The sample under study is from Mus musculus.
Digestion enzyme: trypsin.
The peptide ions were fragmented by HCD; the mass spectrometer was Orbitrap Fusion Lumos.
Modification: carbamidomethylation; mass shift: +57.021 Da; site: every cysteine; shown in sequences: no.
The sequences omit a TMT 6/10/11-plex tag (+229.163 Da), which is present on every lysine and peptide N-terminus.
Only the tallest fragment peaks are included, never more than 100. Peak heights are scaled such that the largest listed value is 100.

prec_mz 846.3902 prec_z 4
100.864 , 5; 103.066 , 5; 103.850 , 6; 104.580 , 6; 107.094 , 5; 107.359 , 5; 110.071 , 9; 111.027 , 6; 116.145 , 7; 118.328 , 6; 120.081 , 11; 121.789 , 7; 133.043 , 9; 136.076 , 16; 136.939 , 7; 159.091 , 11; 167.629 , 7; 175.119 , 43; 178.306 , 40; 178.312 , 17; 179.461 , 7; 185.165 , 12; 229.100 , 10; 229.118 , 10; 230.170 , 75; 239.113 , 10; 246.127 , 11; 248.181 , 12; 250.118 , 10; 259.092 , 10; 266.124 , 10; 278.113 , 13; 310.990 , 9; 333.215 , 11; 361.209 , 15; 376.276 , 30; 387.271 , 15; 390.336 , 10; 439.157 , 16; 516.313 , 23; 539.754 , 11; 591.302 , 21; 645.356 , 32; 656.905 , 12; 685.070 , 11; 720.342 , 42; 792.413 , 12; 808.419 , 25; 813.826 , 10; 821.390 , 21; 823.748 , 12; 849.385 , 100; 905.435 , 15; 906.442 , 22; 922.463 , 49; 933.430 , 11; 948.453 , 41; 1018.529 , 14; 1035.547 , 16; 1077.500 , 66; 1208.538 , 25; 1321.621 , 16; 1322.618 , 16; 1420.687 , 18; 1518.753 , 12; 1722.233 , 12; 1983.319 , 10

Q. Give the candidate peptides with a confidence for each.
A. MTEEEVEMLVAGHEDSNGCINYEELVR, 99%

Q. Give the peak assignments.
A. b5 849.385; tag ion 230.170; b7 1077.500; y7 922.463; y1 175.119; b4 720.342; b6 948.453; y5 645.356; y6 808.419; b8 1208.538; y4 516.313; b3 591.302; a5 821.390; b10 1420.687; internal GHED 439.157; y8 1035.547; Imm-Y 136.076; b9 13C 1322.618; b9 1321.621; b1 361.209; y7-NH3 905.435; y3 387.271; y8-NH3 1018.529; internal NY 278.113; a1 333.215; internal EE 259.092; internal AGH 266.124; internal EV 229.118; internal NY-CO 250.118; Imm-C(cam) 133.043; Imm-H 110.071

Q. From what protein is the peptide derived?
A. Isoform Smooth muscle of Myosin light polypeptide 6 (Myl6, Q60605-2), residues 120 to 146 (not unique: other genes encoding it, 1).

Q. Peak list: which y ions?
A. y1, y3, y4, y5, y6, y7 and y8.